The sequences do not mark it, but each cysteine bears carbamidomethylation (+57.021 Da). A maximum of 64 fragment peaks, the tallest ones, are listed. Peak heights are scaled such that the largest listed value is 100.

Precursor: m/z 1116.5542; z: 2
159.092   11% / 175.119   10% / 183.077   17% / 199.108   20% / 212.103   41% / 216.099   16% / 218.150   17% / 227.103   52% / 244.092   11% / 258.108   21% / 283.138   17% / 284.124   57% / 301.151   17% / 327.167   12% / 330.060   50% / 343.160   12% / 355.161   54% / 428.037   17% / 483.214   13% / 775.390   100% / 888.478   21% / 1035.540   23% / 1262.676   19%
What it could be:
  EAGAPEGAWTNLFISQDQVAK (0.90)
Mods: none
Precursor mass error: +3.6 ppm
Explained intensity: 56%
Fragment matches:
mz,ion
218.150,y2
775.390,y7
888.478,y8
1035.540,y9
1262.676,y11
258.108,b3
183.077,b2-H2O
284.124,int PEG
343.160,int DQV
355.161,int GAPE
159.092,immonium W

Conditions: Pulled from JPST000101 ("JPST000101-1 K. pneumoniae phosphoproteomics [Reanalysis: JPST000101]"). The sample comes from Klebsiella pneumoniae. The sample: extract: phosphopeptide enrichment. Peptides were generated by digestion with trypsin. Spectra were acquired on TripleTOF 5600.